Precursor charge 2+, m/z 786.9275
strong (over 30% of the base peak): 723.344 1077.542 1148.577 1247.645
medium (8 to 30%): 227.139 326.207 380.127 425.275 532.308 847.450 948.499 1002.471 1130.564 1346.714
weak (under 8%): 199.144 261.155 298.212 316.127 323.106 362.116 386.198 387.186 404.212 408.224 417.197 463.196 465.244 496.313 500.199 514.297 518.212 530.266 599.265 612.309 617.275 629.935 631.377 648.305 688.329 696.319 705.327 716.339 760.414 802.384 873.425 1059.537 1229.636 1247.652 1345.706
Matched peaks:
mz,ion
404.212,y3
532.308,y4
631.377,y5
760.414,y6
847.450,y7
948.499,y8
1077.542,y9
1148.577,y10
1247.645,y11
1346.714,y12
227.139,b2
326.207,b3
425.275,b4
496.313,b5
387.186,y3-NH3
514.297,y4-H2O
1059.537,y9-H2O
530.266,y9-H2O 2+
1130.564,y10-H2O
1229.636,y11-H2O
199.144,a2
298.212,a3
417.197,int. TSEV
Assignment: (+27.99)-VVVVAETSEVKQEK (prob. 90%)
Chemical formula: C68H117N17O25 | Monoisotopic mass: 1571.8407 Da | Mass error: -0.1 ppm | Matched intensity: 76% | From protein: Uncharacterized protein (CHLRE_07g340200v5, A8ITK6) | Stretches of unproven order: V1-V2, Q12-K14

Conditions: The material is from Chlamydomonas reinhardtii. The sample: material: cells, membrane-enriched pellet; treatment: UV-B; time: 16 h; medium: High Salt Medium. Digestion of the proteins employed trypsin. The instrument was Q Exactive HF.